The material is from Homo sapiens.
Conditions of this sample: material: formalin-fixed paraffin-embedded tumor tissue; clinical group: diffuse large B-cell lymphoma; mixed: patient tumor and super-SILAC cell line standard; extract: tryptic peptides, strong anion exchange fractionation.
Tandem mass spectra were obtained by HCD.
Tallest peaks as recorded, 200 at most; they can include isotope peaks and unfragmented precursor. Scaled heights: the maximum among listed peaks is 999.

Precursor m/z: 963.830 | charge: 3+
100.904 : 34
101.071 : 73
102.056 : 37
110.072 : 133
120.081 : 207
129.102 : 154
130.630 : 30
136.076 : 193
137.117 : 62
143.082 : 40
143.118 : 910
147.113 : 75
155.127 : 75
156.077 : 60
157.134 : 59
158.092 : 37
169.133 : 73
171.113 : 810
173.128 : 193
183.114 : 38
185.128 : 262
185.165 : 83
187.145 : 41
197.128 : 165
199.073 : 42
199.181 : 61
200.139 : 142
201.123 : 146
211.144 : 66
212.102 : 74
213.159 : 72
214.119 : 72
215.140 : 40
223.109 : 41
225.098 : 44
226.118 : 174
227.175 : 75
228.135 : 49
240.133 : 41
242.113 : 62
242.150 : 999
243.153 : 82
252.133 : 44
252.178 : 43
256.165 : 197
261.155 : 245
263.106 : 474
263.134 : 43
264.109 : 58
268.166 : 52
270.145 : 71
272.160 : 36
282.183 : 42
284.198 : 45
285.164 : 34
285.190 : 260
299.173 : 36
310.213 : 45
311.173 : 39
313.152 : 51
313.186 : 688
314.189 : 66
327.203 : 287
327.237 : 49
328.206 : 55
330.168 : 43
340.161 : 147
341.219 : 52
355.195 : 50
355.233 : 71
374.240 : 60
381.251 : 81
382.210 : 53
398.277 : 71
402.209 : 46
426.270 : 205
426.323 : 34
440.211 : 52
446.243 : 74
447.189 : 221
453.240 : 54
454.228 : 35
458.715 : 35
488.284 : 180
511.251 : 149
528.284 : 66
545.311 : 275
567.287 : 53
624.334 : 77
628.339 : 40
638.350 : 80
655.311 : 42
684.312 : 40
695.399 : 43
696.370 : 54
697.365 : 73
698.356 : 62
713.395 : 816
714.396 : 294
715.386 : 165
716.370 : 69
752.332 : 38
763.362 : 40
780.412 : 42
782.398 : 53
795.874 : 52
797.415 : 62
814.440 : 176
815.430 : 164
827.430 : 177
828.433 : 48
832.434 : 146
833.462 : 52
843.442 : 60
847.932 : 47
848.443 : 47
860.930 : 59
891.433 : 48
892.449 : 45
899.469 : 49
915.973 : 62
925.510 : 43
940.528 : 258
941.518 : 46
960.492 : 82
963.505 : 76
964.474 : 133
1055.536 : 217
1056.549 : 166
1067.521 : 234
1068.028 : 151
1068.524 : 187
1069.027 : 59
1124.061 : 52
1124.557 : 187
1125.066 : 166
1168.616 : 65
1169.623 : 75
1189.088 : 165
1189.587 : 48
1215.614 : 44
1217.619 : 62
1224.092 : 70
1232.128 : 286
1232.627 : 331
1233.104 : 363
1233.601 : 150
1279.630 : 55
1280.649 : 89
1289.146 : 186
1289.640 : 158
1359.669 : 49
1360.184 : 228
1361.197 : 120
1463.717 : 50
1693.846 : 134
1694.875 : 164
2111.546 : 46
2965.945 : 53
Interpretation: AVAALSEISESHPNSN(+0.98)LLDLNPQNINK
Reliability: 0.35
Lower-ranked matches: AVAALSEISESHPN(+0.98)SNLLDLNPQNINK (prob. 0.35); AVAALSEISESHPNSNLLDLNPQNINK isolated at M+1 (prob. 0.30)
Protein match: AP-2 complex subunit beta (AP2B1, P63010) | Species: Homo sapiens | Measured neutral mass: 2888.468 Da
Peak annotations (first sequence):
101.071 Imm-Q
102.056 Imm-E
110.072 Imm-H
129.102 y1-H2O
143.082 AA internal
143.118 a2
147.113 y1
157.134 AL-CO internal
171.113 b2
173.128 LS-CO internal
183.114 LS-H2O internal
185.128 AL internal
199.181 LL-CO internal
200.139 LN-CO internal
201.123 LS internal
212.102 PN internal
225.098 SH internal
226.118 PQ internal
227.175 LL internal
228.135 LN internal
242.150 b3
243.153 b3+i
256.165 AAL internal
261.155 y2
272.160 ALS internal
285.190 a4
313.186 b4
314.189 b4+i
330.168 LSE internal
340.161 NPQ internal
355.233 VAAL internal
374.240 y3
398.277 a5
426.270 b5
440.211 DLNP internal
488.284 y4
528.284 y9²⁺
567.287 PQNIN internal
624.334 b7-H2O
696.370 y6-NH3
713.395 y6
714.396 y6+i
795.874 b16-H2O²⁺
827.430 y7
828.433 y7+i
847.932 y15²⁺
940.528 y8
1055.536 y9
1124.557 y20²⁺
1125.066 y20²⁺+i
1168.616 y10
1169.623 y10+i
1189.088 y21²⁺
1189.587 y21²⁺+i
1224.092 y22-NH3²⁺
1280.649 y23-NH3²⁺
1289.146 y23²⁺
1289.640 y23²⁺+i
1360.184 y25²⁺
1694.875 y15